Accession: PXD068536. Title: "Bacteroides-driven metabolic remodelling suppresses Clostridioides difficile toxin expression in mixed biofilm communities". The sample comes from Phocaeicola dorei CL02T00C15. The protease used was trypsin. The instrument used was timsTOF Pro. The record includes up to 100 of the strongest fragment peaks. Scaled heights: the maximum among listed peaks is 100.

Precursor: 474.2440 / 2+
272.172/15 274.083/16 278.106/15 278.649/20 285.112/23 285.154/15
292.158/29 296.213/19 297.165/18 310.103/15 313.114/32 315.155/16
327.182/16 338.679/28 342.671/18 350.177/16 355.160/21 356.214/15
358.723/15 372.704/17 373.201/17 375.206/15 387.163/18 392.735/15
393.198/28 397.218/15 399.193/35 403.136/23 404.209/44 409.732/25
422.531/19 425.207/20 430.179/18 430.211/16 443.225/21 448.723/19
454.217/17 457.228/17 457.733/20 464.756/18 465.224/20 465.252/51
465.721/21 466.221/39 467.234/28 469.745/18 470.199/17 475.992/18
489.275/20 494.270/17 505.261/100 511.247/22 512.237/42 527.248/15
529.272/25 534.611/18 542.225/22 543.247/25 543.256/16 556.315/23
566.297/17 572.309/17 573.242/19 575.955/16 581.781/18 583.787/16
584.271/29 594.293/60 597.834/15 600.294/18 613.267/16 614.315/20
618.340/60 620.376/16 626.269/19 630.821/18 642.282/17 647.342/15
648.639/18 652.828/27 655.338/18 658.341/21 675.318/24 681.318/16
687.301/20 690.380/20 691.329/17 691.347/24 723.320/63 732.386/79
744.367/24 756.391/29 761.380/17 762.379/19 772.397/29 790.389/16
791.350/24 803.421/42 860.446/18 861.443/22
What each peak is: y4+ (404.209), y5+ +T (505.261), y6+ +L (618.340), y7+ +N (732.386), y8+ +A (803.421), y9+ +G (860.446), b5+ (443.225), b4-NH3+ (313.114), b5-H2O+ (425.207), b6-NH3+ (527.248), b7-NH3+ (584.271)
Peptide call: SGANLTGEAK (0.99)
Elemental formula: C38H66N12O16; Matched intensity: 20%; Residues the ladder does not order: G7-K10